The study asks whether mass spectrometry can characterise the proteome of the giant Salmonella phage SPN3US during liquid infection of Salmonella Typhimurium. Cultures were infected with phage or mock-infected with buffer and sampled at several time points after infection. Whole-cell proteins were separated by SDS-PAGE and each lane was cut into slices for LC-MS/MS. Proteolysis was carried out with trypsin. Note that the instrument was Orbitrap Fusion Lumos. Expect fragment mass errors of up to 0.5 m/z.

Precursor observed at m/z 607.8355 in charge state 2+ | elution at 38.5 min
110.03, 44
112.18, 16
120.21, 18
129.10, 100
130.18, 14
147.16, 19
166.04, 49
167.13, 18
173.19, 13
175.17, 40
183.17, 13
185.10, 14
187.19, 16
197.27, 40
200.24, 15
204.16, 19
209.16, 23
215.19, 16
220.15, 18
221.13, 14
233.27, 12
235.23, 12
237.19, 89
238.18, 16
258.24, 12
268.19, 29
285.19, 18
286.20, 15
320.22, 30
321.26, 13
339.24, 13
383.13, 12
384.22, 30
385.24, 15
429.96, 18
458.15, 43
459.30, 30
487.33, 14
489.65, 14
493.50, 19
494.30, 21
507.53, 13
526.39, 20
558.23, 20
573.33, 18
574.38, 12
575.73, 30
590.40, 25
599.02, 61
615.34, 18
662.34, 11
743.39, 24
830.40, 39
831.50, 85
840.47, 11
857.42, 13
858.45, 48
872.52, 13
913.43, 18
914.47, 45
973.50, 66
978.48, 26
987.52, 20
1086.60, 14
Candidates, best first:
1. KITEQGVHFR	99%
Modified residues: none
Calculated monoisotopic mass: 1213.6568 Da
Error: -0.3 ppm
Explained intensity: 22%
Bonds covered: 8 of 9
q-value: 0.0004
Observed mass: 1213.656 Da
Marked peaks: 973.50 y8, 599.02 prec-H2O²⁺, 110.03 H immonium, 175.17 y1, 459.30 y3, 743.39 y6, 558.23 y4, 615.34 y5, 120.21 F immonium, 487.33 y8²⁺, 1086.60 y9, 872.52 y7